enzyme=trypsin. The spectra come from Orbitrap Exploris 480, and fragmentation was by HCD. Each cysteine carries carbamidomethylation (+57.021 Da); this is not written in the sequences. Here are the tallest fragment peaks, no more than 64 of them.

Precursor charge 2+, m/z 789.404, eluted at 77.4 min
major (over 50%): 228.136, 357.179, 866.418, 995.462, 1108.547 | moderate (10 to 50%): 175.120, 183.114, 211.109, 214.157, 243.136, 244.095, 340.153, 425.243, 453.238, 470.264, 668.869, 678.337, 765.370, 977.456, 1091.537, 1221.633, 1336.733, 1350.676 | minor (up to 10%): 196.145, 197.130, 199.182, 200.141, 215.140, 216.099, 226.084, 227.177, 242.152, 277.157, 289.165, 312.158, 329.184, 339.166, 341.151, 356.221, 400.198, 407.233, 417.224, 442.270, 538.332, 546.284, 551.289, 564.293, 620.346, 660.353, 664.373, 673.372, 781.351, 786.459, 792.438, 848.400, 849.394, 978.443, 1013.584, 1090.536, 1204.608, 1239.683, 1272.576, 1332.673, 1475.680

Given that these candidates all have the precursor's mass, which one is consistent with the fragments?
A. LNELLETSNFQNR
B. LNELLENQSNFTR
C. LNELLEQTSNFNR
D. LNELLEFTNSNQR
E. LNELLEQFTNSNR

Option A, LNELLETSNFQNR.

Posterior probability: 0.99
Annotation:
- 175.120: y1
- 289.165: y2
- 417.224: y3
- 564.293: y4
- 678.337: y5
- 765.370: y6
- 866.418: y7
- 995.462: y8
- 1108.547: y9
- 1221.633: y10
- 1350.676: y11
- 228.136: b2
- 357.179: b3
- 470.264: b4
- 400.198: y3-NH3
- 546.284: y4-H2O
- 848.400: y7-H2O
- 849.394: y7-NH3
- 977.456: y8-H2O
- 978.443: y8-NH3
- 1090.536: y9-H2O
- 1204.608: y10-NH3
- 1332.673: y11-H2O
- 211.109: b2-NH3
- 339.166: b3-H2O
- 340.153: b3-NH3
- 453.238: b4-NH3
- 200.141: a2
- 329.184: a3
- 442.270: a4
- 199.182: LL-CO internal
- 215.140: EL-CO internal
- 216.099: NE-CO internal
- 226.084: NE-H2O internal
- 227.177: LL internal
- 243.136: EL internal
- 244.095: NE internal
- 356.221: ELL internal
Probably co-isolated: QLPPENIIQANNVK/2 at m/z 789.44, with b2 242.152, y6 673.372, y9 1013.584, y11 1239.683, y12 1336.733